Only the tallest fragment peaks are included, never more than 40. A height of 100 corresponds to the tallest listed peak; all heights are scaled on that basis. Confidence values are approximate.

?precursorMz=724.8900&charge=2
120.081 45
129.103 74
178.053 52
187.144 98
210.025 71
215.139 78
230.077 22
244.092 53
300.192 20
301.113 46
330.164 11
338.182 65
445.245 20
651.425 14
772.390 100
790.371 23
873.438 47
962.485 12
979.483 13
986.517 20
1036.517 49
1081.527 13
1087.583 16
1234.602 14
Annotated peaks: y7 at 772.390 | y8 +T at 873.438 | y9 +I at 986.517 | y10 +T at 1087.583 | b2 +TI at 215.139 | b4-H2O at 445.245 | a2 at 187.144 | imm F at 120.081
Call: TIFTITPGSEQVR
Confidence: fairly high
Molecular formula: C64H105N17O21; Calculated mass: 1447.7671 Da; Intensity explained: 43%; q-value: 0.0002

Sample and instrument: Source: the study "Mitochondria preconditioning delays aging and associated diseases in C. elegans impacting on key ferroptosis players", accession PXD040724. The sample was taken from Caenorhabditis elegans. Sample conditions: material: whole worms; extract: tryptic digest of worm lysate. Protease used: trypsin. Instrument used: Q Exactive.